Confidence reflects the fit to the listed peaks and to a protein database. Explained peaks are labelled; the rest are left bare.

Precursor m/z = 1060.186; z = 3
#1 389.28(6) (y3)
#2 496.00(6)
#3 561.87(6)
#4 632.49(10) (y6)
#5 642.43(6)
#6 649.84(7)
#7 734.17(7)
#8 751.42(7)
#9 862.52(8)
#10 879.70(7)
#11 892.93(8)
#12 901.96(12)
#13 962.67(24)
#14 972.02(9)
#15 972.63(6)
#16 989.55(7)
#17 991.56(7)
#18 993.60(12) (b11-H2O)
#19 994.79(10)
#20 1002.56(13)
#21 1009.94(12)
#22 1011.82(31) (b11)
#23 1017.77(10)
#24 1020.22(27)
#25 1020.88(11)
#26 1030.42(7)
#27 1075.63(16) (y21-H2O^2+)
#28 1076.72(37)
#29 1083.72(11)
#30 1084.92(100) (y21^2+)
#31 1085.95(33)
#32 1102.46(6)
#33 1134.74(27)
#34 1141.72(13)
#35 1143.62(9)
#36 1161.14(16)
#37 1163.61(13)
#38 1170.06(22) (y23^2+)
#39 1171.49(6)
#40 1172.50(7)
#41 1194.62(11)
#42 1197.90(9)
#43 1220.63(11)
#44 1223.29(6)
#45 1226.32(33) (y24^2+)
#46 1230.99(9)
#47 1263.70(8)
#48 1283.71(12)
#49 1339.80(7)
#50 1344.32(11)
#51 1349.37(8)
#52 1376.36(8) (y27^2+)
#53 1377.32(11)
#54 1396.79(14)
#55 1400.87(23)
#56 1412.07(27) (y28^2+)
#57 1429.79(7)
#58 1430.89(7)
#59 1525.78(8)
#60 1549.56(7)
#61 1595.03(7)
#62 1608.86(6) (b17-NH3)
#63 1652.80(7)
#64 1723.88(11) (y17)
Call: VSGIAGENLAVPAM(+15.99)ELGGNNAHVVTEGADVDR (90%)
PTMs: oxidation on M14
Theoretical neutral mass: 3177.5361 Da
Backbone bonds with an ion: 8 of 31
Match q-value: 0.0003
Measured neutral mass: 3177.536 Da
Stretches of unproven order: V1-I4, G6-N8, A10-V11, P12-E15, L16-E26, G27-D29, V30-R32

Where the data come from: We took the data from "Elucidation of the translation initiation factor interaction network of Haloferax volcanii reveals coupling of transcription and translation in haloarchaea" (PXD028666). Species: Haloferax volcanii. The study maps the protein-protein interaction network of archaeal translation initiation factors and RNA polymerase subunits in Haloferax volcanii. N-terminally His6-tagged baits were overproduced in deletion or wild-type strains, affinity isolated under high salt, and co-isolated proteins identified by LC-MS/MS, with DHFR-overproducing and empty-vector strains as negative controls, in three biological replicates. Sample conditions: material: cytoplasmic extract, nickel affinity eluate; extract: His6-tag co-affinity isolation, tryptic digest. Protein digestion was performed with trypsin. Mass spectrometer: LTQ Orbitrap Velos. Fragmentation method: CID. Fragment masses are of low resolution, good to about 0.5 m/z.